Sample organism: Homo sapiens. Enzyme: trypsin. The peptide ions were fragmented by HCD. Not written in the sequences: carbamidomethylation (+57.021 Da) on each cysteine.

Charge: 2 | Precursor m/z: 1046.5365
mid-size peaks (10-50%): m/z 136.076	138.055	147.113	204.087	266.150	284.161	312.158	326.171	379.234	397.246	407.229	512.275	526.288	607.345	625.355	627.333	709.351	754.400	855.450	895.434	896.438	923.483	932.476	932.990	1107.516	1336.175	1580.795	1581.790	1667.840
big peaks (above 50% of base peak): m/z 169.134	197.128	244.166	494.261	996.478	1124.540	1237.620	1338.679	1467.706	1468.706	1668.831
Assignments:
147.113,y1
244.166,y2
407.229,y3
494.261,y4
709.351,y6
895.434,y7
996.478,y8
1124.540,y9
1237.620,y10
1338.679,y11
1467.706,y12
1580.795,y13
1667.840,y14
932.476,y16(2+)
326.171,b3
512.275,b5
625.355,b6
754.400,b7
855.450,b8
1107.516,y9-17
923.483,y16-18(2+)
607.345,b6-18
1581.790,b14-17
1668.831,b15-17
169.134,PV-28 internal
197.128,PV internal
266.150,PVS-18 internal
284.161,PVS internal
312.158,DPV internal
397.246,PVSL internal
526.288,PVSLQ(+0.98) internal
627.333,PVSLQ(+0.98)T internal
136.076,immonium Y
1468.706,y12+i
Best hit: LDPVSLQ(+0.98)TLQTWNTSYPK
ID confidence: 99%
Elemental formula: C95H146N22O31
Monoisotopic mass: 2091.0524 Da
Share of listed intensity explained: 89%
Cleavages seen: 15 of 17
Order taken from the database: L1-D2, N13-T14